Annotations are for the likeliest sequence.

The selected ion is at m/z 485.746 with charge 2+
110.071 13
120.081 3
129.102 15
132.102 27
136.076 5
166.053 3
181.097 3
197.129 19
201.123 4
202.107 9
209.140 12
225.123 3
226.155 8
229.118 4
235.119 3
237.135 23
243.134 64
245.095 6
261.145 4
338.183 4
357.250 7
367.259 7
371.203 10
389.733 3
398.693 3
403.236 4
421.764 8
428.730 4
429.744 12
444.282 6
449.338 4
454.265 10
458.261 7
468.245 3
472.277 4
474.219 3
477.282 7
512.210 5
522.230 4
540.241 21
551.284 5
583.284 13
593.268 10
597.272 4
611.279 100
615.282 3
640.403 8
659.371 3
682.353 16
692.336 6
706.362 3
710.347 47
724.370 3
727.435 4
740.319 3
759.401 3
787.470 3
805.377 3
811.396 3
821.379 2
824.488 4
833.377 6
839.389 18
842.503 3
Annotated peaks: 132.102 [y1 +L]; 261.145 [y2 +E]; 237.135 [b2 +HV]; 338.183 [b3 +T]; 540.241 [b5 +SD]; 611.279 [b6 +A]; 710.347 [b7 +V]; 839.389 [b8 +E]; 243.134 [y2-H2O]; 522.230 [b5-H2O]; 593.268 [b6-H2O]; 692.336 [b7-H2O]; 821.379 [b8-H2O]; 209.140 [a2]; 583.284 [a6]; 682.353 [a7]; 811.396 [a8]; 201.123 [internal VT]; 229.118 [internal VE]; 110.071 [imm(H)]
Likeliest peptide: HVTSDAVEL
Chance of being right: 99%
Modifications: none; Elemental formula: C41H67N11O16; Share of listed intensity explained: 62%; Cleavages seen: 6 of 8; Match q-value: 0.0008; Protein's organism: Homo sapiens; Observed mass: 969.477 Da
Probably co-isolated: M[Oxidation]PSPVSPKL, charge 2, m/z 486.27; its peaks: 245.095 [b2]; 357.250 [y3]; 444.282 [y4]; 615.282 [b6]; 640.403 [y6]; 727.435 [y7]; 824.488 [y8]

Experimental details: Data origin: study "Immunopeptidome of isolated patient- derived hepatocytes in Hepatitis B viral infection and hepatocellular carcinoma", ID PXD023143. The sample material stems from Homo sapiens. Was there a digestion step? No, the peptides were measured without protease treatment. Data were collected with HCD fragmentation on Orbitrap Fusion Lumos.